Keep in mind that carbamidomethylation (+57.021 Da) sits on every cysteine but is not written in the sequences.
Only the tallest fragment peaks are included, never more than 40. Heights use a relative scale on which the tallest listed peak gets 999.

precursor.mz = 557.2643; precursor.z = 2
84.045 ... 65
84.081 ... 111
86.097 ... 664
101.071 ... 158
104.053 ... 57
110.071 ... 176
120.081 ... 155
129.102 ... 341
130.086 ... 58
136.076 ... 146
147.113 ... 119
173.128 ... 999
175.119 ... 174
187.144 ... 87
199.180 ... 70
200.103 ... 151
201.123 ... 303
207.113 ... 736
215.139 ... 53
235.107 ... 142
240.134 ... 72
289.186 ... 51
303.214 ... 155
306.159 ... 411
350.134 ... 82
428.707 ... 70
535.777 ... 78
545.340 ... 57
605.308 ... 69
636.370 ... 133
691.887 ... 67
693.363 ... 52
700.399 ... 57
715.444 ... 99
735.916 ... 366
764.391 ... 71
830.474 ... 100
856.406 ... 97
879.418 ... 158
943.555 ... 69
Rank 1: SFDAQEFAAK
Estimated probability: 99%
Close rivals: none close
Modified residues: none
Chemical formula: C50H72N12O17
Monoisotopic mass: 1112.5138 Da
Precursor mass error: +0.2 ppm
Share of listed intensity explained: 37%
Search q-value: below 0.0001
From protein: Uncharacterized protein (NEMVEDRAFT_v1g238827, A7RJX0)
Order not fixed by the main ion series: S1-F2, Q5-F7
Peaks accounted for: imm E-H2O = 84.045; imm K-NH3 = 84.081; imm Q = 101.071; imm F = 120.081; y1-H2O = 129.102; y1-NH3 = 130.086; y1 = 147.113; y2-NH3 = 201.123; a2 = 207.113; b2 = 235.107; y3 = 289.186; b3 = 350.134; y6 = 693.363; y7 = 764.391; y8 = 879.418
Probably co-isolated: TVAQAEKLDGLLEKR [z=3] - y1 = 175.119; y2 = 303.214; y4 = 545.340; y6 = 715.444; y7 = 830.474; y8 = 943.555

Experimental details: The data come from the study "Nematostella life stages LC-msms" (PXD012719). The sample comes from Nematostella vectensis. The proteins had been digested by trypsin. Fragmentation: HCD; instrument: Q Exactive.